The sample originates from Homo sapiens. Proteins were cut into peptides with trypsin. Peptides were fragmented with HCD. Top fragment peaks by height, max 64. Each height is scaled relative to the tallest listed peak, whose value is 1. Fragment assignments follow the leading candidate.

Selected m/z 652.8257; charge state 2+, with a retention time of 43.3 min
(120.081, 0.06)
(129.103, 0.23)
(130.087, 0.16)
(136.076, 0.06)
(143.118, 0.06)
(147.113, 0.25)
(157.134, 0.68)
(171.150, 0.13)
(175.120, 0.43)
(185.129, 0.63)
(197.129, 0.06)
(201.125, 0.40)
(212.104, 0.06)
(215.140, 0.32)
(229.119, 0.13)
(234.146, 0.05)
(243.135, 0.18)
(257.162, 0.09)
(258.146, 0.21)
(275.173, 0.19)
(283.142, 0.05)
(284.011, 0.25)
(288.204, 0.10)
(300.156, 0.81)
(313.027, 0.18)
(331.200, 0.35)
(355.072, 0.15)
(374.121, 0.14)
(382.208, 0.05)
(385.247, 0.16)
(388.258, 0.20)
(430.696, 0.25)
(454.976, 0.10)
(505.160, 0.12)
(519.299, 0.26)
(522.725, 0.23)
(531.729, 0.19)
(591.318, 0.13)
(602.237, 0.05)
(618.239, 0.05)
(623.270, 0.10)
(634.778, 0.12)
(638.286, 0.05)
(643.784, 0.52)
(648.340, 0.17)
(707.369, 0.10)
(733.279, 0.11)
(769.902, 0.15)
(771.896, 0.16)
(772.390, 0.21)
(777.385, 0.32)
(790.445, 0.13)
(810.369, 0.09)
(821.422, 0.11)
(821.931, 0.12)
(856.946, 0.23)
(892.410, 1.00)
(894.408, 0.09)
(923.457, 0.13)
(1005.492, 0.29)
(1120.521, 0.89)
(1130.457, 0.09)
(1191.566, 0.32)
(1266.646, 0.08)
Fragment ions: 147.113 [y(1)+ +K]; 275.173 [y(2)+ +Q]; 388.258 [y(3)+ +L]; 519.299 [y(4)+ +M]; 648.340 [y(5)+ +E]; 777.385 [y(6)+ +E]; 892.410 [y(7)+ +D]; 1005.492 [y(8)+ +I]; 1120.521 [y(9)+ +N[+0.9840]]; 1191.566 [y(10)+ +A]; 185.129 [b(2)+ +LA]; 300.156 [b(3)+ +N[+0.9840]]; 129.103 [y(1)-H2O+]; 130.087 [y(1)-NH3+]; 257.162 [y(2)-H2O+]; 258.146 [y(2)-NH3+]; 157.134 [a(2)+]; 201.125 [N[+0.9840]I-CO internal]; 229.119 [N[+0.9840]I internal]; 374.121 [DEE internal]; 505.160 [DEEM internal]
Match: LAN[+0.9840]IDEEMLQK, very high, 99%
Explained intensity: 54%; Source protein: Arginine--tRNA ligase, cytoplasmic (RARS1, P54136); Neutral mass: 1303.637 Da; Residues the ladder does not order: none